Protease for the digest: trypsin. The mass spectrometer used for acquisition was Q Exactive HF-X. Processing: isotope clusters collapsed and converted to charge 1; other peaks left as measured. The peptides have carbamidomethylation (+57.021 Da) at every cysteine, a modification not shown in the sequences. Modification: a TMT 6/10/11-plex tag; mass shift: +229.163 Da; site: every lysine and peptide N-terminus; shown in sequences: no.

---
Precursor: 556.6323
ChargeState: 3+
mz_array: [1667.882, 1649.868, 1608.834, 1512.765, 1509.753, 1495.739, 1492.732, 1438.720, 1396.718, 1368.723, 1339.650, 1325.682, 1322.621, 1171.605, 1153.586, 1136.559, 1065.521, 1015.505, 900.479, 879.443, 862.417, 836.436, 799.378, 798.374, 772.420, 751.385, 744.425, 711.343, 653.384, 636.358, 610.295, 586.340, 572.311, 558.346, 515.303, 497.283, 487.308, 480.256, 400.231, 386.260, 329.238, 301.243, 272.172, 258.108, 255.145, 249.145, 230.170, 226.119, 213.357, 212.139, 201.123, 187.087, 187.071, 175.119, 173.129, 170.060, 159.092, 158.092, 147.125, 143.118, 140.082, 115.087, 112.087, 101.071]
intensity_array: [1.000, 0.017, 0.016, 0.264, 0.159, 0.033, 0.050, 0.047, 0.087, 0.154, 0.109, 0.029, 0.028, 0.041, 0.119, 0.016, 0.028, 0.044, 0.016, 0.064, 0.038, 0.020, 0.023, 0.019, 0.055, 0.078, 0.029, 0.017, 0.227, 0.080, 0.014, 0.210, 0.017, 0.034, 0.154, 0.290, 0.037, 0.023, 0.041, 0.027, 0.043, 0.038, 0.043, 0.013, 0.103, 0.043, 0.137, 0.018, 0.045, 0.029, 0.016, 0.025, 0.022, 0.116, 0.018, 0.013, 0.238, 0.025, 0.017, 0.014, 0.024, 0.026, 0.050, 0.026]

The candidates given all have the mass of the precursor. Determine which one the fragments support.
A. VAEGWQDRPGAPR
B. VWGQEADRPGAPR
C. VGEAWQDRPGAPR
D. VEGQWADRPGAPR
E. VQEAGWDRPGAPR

C (VGEAWQDRPGAPR). Matched fragment ions of the b and y series: 15 for A, 14 for B, 18 for C, 15 for D and 14 for E.

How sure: 99%
Assignments:
ion	m/z
imm. Q	101.071
imm. R-NH3	112.087
y1-NH3	158.092
imm. W	159.092
y1	175.119
internal GE	187.071
internal PGA	226.119
tag ion	230.170
y5++	249.145
y2-NH3	255.145
internal GEA	258.108
y2	272.172
a1	301.243
b1	329.238
b2	386.260
y4	400.231
y5-NH3	480.256
a3	487.308
y5	497.283
b3	515.303
a4	558.346
b4	586.340
y6-NH3	636.358
y6	653.384
a5	744.425
y7-NH3	751.385
b5	772.420
y8-NH3	879.443
b6	900.479
b7	1015.505
y9-NH3	1065.521
y10-NH3	1136.559
y10	1153.586
b8	1171.605
y12-NH3	1322.621
b10	1325.682
y12	1339.650
a11	1368.723
b11	1396.718
parent	1667.882